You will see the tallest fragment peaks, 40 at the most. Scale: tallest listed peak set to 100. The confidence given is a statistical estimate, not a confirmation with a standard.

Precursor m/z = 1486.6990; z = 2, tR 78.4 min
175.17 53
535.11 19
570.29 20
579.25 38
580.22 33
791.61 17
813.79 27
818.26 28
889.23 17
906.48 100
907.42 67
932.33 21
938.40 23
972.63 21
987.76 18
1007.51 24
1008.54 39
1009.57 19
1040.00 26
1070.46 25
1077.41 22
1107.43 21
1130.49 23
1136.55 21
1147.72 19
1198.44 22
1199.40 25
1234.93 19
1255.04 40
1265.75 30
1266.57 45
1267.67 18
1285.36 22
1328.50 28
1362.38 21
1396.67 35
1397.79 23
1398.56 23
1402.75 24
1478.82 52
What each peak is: 175.17 -> y1, 906.48 -> y7, 1007.51 -> y8, 1136.55 -> y9, 1265.75 -> y10, 1396.67 -> y11, 1255.04 -> y20^2, 1198.44 -> b10, 818.26 -> b7-NH3, 579.25 -> b5 or y4, 907.42 -> y7 iso1, 1397.79 -> y11 iso1
Possible peptides:
#1 IGFFNQQYAEQLHMEETPTEYLQR: good
PTMs: none | Chemical formula: C133H194N34O42S | Calculated monoisotopic mass: 2971.3811 Da | Bonds covered: 8 of 23 | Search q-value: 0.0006 | Protein match: ATP-binding cassette sub-family F member 1 (Abcf1, Q6P542) | Species: Mus musculus | Observed mass: 2971.383 Da | Order not shown by the fragments: I1-F4, N5-E10, Q11-H13, P18-Q23

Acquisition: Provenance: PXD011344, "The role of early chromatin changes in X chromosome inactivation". Sample species: Mus musculus. The sample: strain: TX1072 female embryonic stem cell line or derived clone; material: embryonic stem cell nuclear extract; extract: anti-FLAG immunoprecipitation, on-bead digest. Digestion of the proteins employed trypsin. The mass spectrometer used was Orbitrap Fusion, with HCD as the fragmentation method. Expect fragment mass errors of up to 0.5 m/z.